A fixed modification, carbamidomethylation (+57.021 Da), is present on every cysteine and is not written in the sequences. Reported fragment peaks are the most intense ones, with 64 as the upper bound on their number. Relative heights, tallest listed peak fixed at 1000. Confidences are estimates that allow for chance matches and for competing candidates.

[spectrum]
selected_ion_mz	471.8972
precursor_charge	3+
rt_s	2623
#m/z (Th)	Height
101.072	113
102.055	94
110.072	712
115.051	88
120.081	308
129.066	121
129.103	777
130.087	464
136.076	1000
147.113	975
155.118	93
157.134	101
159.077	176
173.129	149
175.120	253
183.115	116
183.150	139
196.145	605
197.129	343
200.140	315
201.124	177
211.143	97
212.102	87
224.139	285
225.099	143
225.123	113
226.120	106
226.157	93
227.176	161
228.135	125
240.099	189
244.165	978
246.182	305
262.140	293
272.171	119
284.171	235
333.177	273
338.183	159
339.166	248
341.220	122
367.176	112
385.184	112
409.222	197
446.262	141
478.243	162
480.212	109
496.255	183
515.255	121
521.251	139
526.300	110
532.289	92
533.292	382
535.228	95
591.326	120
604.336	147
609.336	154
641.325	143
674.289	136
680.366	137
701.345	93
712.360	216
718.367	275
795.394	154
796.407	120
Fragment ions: 101.072 (a_1), 102.055 (imm. E), 110.072 (imm. H), 129.103 (y_1-H2O), 130.087 (y_1-NH3), 136.076 (imm. Y), 147.113 (y_1), 240.099 (b_2-NH3), 284.171 (y_2), 367.176 (b_3-H2O), 385.184 (b_3), 515.255 (y_9++), 521.251 (b_5-H2O), 526.300 (y_4), 641.325 (y_5), 712.360 (y_6)
Possible peptides:
1. QQQPGYADLEHK: 99%
Elemental formula: C61H92N18O21 | Precursor error: +0.9 ppm | Share of listed intensity explained: 37% | Cleavages seen: 6 of 11 | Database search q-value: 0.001

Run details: Cleavage enzyme: trypsin. Fragmentation = HCD.